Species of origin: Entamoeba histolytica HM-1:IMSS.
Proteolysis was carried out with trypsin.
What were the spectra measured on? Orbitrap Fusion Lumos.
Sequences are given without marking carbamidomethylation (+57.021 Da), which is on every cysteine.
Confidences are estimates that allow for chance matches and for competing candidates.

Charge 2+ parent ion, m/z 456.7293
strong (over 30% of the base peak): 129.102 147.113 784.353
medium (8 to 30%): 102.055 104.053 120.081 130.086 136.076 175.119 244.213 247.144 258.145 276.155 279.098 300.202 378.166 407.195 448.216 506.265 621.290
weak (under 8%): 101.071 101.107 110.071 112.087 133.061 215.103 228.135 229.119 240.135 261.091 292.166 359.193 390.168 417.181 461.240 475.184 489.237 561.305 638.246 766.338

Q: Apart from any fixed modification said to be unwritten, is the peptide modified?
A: No, none to report.

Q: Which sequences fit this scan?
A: KYDVMEK
Confidence in the match: near certain, 99%
Other possibilities: -

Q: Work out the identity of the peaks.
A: a1 at 101.107, imm(E) at 102.055, imm(M) at 104.053, y1-H2O at 129.102, y1-NH3 at 130.086, imm(Y) at 136.076, y1 at 147.113, internal DV at 215.103, y2-H2O at 258.145, internal ME at 261.091, y2 at 276.155, internal YD at 279.098, b2 at 292.166, internal YDV at 378.166, b3-NH3 at 390.168, b3 at 407.195, prec-NH3 2+ at 448.216, internal DVME at 475.184, b4-NH3 at 489.237, b4 at 506.265, y5 at 621.290, b6 at 766.338, y6 at 784.353

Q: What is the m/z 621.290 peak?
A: m/z 621.290, ion y5, the last 5 residues (DVMEK), charge 1+.

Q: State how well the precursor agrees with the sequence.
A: The theoretical m/z is 456.7284, which gives an error of +2.0 ppm.

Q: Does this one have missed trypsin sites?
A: Yes, 1; the enzyme did not cut after K1.